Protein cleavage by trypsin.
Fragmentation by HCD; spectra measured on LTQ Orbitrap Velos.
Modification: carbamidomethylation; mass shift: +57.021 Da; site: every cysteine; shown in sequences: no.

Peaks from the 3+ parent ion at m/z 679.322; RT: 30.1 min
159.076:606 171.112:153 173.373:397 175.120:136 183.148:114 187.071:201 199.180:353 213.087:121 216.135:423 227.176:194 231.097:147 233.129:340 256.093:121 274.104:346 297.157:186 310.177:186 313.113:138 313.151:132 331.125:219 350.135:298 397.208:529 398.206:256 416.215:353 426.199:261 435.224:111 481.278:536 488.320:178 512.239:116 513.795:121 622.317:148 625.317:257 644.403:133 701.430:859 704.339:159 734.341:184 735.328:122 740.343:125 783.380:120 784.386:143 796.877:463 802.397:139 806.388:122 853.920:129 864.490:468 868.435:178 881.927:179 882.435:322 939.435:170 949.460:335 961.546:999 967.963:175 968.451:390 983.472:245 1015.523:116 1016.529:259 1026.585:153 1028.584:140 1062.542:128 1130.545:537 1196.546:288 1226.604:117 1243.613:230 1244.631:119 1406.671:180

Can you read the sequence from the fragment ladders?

In neutral form, the 3+ precursor at m/z 679.322 has a mass of 2034.944 Da.

y series read C-terminus first; origin at water plus a proton (19.018):
y2 310.177: +291.159 = a gap consistent with K + Y
y3 397.208: +87.031 = S
y4 512.239: +115.031 = D
y5 625.317: +113.078 = L/I
y6 740.343: +115.026 = D
y7 868.435: +128.092 = K
y8 983.472: +115.037 = D
y9 1130.545: +147.073 = F
y10 1243.613: +113.068 = L/I
y11 1406.671: +163.058 = Y
Remainder from the last y ion to MH+: 629.28 = an open gap

b series read N-terminus first; origin at a proton (1.007):
b2 159.076: +158.069 = a gap consistent with A + S, or G + T
b3 274.104: +115.028 = D
b4 331.125: +57.021 = G

Between the cleavages of b 331.125 and y 1406.671, by the precursor mass: 299.16 = a gap consistent with L/I + W

Reading, N- to C-terminus: <158.069>DG<299.16>YLFDKDLDS<291.159> (unresolved stretches are given as masses). Any L could be I.

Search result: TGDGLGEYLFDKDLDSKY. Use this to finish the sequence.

158.069 Da is TG, whose residues add up to 158.069.
299.16 Da is LGE, whose residues add up to 299.148.
291.159 Da is KY, whose residues add up to 291.158.
The whole peptide comes to 2034.942 Da, against 2034.944 measured.

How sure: 99%
Matched peaks: 310.177: y2 | 397.208: y3 | 512.239: y4 | 625.317: y5 | 740.343: y6 | 868.435: y7 | 983.472: y8 | 1130.545: y9 | 1243.613: y10 | 622.317: y10++ | 1406.671: y11 | 796.877: y13++ | 881.927: y15++ | 939.435: y16++ | 967.963: y17++ | 159.076: b2 | 274.104: b3 | 331.125: b4 | 1226.604: y10-NH3 | 256.093: b3-H2O | 313.113: b4-H2O | 426.199: b5-H2O | 350.135: int GEY | 882.435: y15++ iso1